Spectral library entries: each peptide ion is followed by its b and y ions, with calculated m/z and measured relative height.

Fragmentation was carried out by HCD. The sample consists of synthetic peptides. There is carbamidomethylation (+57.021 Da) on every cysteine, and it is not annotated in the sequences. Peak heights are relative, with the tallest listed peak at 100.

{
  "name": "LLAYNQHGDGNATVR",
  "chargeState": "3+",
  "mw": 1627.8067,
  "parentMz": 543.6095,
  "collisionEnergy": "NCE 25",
  "mass_to_charge": [926.444, 789.385, 758.369, 701.827, 666.308, 617.337, 584.776, 463.726, 298.213, 227.175],
  "int": [2, 4, 17, 100, 16, 1, 6, 1, 2, 13],
  "annotation": ["y9", "y8", "y14^2", "y13^2", "y12^2", "y6", "y11^2", "y9^2", "b3", "b2"]
}

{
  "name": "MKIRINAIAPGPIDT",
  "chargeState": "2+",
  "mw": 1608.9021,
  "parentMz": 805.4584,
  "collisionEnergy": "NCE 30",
  "mass_to_charge": [1375.824, 1350.774, 1165.687, 1108.666, 1011.613, 940.576, 827.492, 756.455, 745.929, 688.416, 670.341, 642.412, 631.874, 599.304, 583.347, 554.837, 529.328, 506.310, 502.251, 470.792, 445.229, 260.143, 235.092],
  "int": [1, 2, 12, 2, 100, 30, 5, 3, 3, 5, 22, 1, 5, 77, 5, 3, 2, 5, 6, 1, 16, 1, 2],
  "annotation": ["b13", "y13", "b11", "b10", "b9", "b8", "b7", "b6", "b14^2", "b13^2", "y7", "b5", "b12^2", "y6", "b11^2", "b10^2", "b4", "b9^2", "y5", "b8^2", "y4", "b2", "y2"]
}

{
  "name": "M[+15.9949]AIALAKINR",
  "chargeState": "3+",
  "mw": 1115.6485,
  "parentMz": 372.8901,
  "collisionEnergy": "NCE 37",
  "mass_to_charge": [785.499, 714.462, 601.378, 530.341, 402.246, 393.253, 358.212, 357.735, 332.164, 301.193, 289.162, 265.674, 219.080, 175.119],
  "int": [19, 16, 69, 42, 100, 9, 83, 7, 7, 16, 47, 9, 7, 74],
  "annotation": ["y7", "y6", "y5", "y4", "y3", "y7^2", "b7^2", "y6^2", "b3", "y5^2", "y2", "y4^2", "b2", "y1"]
}

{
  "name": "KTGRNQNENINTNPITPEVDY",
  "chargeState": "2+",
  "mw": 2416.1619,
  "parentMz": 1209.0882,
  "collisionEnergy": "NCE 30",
  "mass_to_charge": [1484.720, 1370.677, 1269.629, 1155.587, 1118.551, 1061.038, 1047.499, 1042.502, 1011.504, 946.982, 933.456, 928.460, 898.456, 847.932, 799.417, 791.390, 742.864, 723.320, 685.842, 685.374, 622.272, 443.272, 396.177, 297.108, 182.081],
  "int": [14, 4, 4, 11, 17, 12, 4, 6, 11, 2, 30, 6, 46, 24, 3, 13, 23, 33, 3, 2, 100, 2, 6, 4, 3],
  "annotation": ["b13", "b12", "b11", "b10", "b20^2", "b19^2", "y9", "b9", "b18^2", "b17^2", "y8", "b8", "b16^2", "b15^2", "b7", "b14^2", "b13^2", "y6", "b12^2", "b6", "y5", "b4", "y3", "y2", "y1"]
}

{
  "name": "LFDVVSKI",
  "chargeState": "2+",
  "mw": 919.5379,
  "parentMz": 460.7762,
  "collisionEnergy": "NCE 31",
  "mass_to_charge": [807.461, 789.451, 660.393, 545.366, 475.255, 446.297, 376.187, 347.229, 261.160, 260.197, 132.102],
  "int": [51, 7, 100, 30, 3, 45, 41, 79, 36, 52, 10],
  "annotation": ["y7", "b7", "y6", "y5", "b4", "y4", "b3", "y3", "b2", "y2", "y1"]
}

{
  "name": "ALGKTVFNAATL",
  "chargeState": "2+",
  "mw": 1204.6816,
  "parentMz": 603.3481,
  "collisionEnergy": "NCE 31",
  "mass_to_charge": [1021.568, 973.547, 902.509, 831.472, 717.429, 570.361, 537.801, 487.277, 471.293, 451.758, 416.240, 370.245, 304.187, 242.150, 233.150, 185.128, 132.102],
  "int": [9, 25, 27, 23, 18, 14, 11, 3, 5, 30, 33, 5, 4, 2, 100, 29, 13],
  "annotation": ["y10", "b10", "b9", "b8", "b7", "b6", "b11^2", "b10^2", "b5", "b9^2", "b8^2", "b4", "y3", "b3", "y2", "b2", "y1"]
}

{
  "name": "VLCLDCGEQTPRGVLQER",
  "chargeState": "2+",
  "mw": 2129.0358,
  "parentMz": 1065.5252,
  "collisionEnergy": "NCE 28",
  "mass_to_charge": [1955.931, 1698.830, 1429.656, 1183.654, 1176.502, 959.449, 954.548, 947.396, 879.434, 822.892, 765.378, 701.394, 592.331, 545.304, 432.220, 373.190, 304.162, 175.119],
  "int": [5, 2, 3, 3, 2, 3, 5, 4, 2, 2, 100, 5, 10, 3, 3, 5, 2, 12],
  "annotation": ["b17", "b15", "b12", "y10", "b10", "y16^2", "y8", "b8", "y15^2", "y14^2", "y13^2", "y6", "y10^2", "y4", "y3", "b3", "y2", "y1"]
}

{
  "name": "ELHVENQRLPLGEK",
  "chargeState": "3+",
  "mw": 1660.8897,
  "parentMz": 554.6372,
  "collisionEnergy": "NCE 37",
  "mass_to_charge": [1282.711, 1183.643, 1119.591, 1054.600, 1006.506, 940.557, 812.499, 758.399, 710.389, 693.878, 665.367, 656.398, 641.859, 608.825, 592.325, 560.299, 543.314, 527.804, 503.757, 479.261, 470.782, 446.261, 406.753, 380.193, 333.177, 276.155, 272.160, 243.134, 240.134, 147.113],
  "int": [11, 23, 3, 16, 2, 4, 6, 2, 37, 3, 3, 14, 93, 4, 61, 13, 52, 21, 16, 9, 3, 11, 1, 68, 54, 16, 4, 4, 19, 100],
  "annotation": ["y11", "y10", "b9", "y9", "b8", "y8", "y7", "b13^2", "y12^2", "b12^2", "b11^2", "y6", "y11^2", "b10^2", "y10^2", "b9^2", "y5", "y9^2", "b8^2", "b4", "y8^2", "y4", "y7^2", "b3", "y3", "y2", "y5^2", "b2", "b4^2", "y1"]
}

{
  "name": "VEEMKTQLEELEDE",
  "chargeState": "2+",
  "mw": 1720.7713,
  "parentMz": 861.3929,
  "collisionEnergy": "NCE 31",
  "mass_to_charge": [1493.668, 1459.698, 1330.656, 1233.584, 1217.572, 1088.529, 959.487, 846.403, 763.299, 718.344, 665.832, 634.257, 617.296, 609.290, 544.768, 505.214, 489.201, 392.130, 358.161, 263.087, 229.118, 148.060],
  "int": [11, 7, 19, 8, 67, 30, 37, 25, 5, 20, 5, 7, 14, 33, 15, 14, 19, 22, 87, 96, 100, 51],
  "annotation": ["y12", "b12", "b11", "y10", "b10", "b9", "b8", "b7", "y6", "b6", "b11^2", "y5", "b5", "b10^2", "b9^2", "y4", "b4", "y3", "b3", "y2", "b2", "y1"]
}

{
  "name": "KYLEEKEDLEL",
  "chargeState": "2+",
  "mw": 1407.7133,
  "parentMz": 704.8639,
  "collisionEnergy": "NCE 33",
  "mass_to_charge": [1280.626, 1277.626, 1148.583, 1117.562, 1035.499, 1004.478, 920.472, 875.436, 791.430, 746.393, 663.335, 639.317, 574.795, 534.292, 518.253, 460.740, 405.250, 292.166, 132.102],
  "int": [21, 14, 43, 43, 64, 36, 29, 36, 36, 36, 79, 57, 36, 50, 100, 14, 79, 86, 79],
  "annotation": ["y10", "b10", "b9", "y9", "b8", "y8", "b7", "y7", "b6", "y6", "b5", "b10^2", "b9^2", "b4", "b8^2", "b7^2", "b3", "b2", "y1"]
}

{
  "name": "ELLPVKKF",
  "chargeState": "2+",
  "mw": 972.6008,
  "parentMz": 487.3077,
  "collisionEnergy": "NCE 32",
  "mass_to_charge": [808.529, 731.481, 618.397, 521.345, 422.276, 404.768, 366.244, 356.218, 309.702, 294.181, 243.134, 166.086],
  "int": [4, 21, 100, 8, 33, 2, 13, 3, 45, 24, 71, 14],
  "annotation": ["b7", "y6", "y5", "y4", "y3", "b7^2", "y6^2", "b3", "y5^2", "y2", "b2", "y1"]
}

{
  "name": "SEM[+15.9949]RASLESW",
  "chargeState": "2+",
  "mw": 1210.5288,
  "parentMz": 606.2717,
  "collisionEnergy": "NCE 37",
  "mass_to_charge": [1007.446, 995.461, 920.414, 848.426, 791.372, 692.325, 678.288, 591.255, 520.218, 339.647, 296.131, 292.129, 217.082, 205.097],
  "int": [14, 3, 42, 2, 28, 2, 22, 5, 7, 3, 2, 68, 10, 100],
  "annotation": ["b9", "y8", "b8", "y7", "b7", "y6", "b6", "b5", "b4", "b6^2", "b5^2", "y2", "b2", "y1"]
}

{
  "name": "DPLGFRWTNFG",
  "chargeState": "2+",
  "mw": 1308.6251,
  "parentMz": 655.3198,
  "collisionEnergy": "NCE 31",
  "mass_to_charge": [1097.553, 1087.532, 984.469, 973.489, 927.447, 872.441, 780.379, 686.362, 624.278, 617.804, 597.806, 544.270, 530.261, 487.248, 436.724, 383.193, 337.151, 326.171, 223.108, 213.087],
  "int": [25, 42, 100, 18, 21, 6, 14, 9, 2, 7, 10, 12, 6, 6, 1, 21, 6, 32, 53, 64],
  "annotation": ["y9", "b9", "y8", "b8", "y7", "b7", "y6", "b6", "y5", "b10^2", "y10^2", "b9^2", "b5", "b8^2", "b7^2", "b4", "y3", "b3", "y2", "b2"]
}